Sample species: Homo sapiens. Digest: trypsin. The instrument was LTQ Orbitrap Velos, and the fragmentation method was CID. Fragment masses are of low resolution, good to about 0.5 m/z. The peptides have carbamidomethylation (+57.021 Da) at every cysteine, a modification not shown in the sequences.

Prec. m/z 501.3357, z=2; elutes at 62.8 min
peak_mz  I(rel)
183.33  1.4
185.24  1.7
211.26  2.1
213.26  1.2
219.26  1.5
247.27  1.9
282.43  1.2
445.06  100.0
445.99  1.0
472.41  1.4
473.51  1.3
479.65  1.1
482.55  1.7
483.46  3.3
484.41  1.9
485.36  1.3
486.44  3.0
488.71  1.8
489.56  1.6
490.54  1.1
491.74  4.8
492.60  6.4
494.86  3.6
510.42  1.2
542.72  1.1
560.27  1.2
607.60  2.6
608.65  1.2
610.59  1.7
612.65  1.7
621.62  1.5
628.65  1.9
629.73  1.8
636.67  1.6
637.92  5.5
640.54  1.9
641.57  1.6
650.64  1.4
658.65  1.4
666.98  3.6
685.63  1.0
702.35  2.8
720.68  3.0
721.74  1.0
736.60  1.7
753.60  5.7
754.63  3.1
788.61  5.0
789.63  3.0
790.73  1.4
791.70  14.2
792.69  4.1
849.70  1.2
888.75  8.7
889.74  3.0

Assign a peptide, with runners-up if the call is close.
* IPALDLLIK[+6.0201]: firm

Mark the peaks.
211.26 = b2 | 445.06 = y8²⁺ | 607.60 = y5 | 608.65 = y5 M+1 | 720.68 = y6 | 721.74 = y6 M+1 | 791.70 = y7 | 792.69 = y7 M+1 | 888.75 = y8 | 889.74 = y8 M+1

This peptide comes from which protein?
DNA-dependent protein kinase catalytic subunit (PRKDC, P78527), residues 125 to 133.

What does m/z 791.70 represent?
Assignment for m/z 791.70: y7, i.e. the last 7 residues (ALDLLIK), charge 1+.

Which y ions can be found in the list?
y5, y6, y7 and y8.